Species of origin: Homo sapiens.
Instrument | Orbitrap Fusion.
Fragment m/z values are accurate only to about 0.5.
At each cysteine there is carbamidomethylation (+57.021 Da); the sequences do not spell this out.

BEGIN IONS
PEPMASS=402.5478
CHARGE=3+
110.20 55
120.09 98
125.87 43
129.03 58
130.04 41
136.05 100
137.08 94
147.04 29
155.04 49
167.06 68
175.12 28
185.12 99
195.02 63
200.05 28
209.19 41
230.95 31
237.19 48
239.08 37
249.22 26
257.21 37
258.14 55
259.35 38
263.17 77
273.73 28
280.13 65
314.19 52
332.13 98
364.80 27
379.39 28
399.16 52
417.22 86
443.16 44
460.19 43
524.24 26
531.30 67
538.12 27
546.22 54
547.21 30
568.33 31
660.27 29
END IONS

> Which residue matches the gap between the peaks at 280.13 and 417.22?
A residue mass of 137.06, that of histidine (H), matches the observed gap of 137.09.

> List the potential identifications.
- IR(+10)HEEAQFR(+10) (prob. 99%)

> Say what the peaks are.
185.12	y1
120.09	imm(F)
332.13	y2
417.22	b3
531.30	y4
280.13	b2
546.22	b4
460.19	y3
209.19	b3²⁺
660.27	y5
273.73	b4²⁺
200.05	b3-H2O²⁺
364.80	b6-H2O²⁺ or y8³⁺

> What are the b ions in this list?
b2, b3 and b4.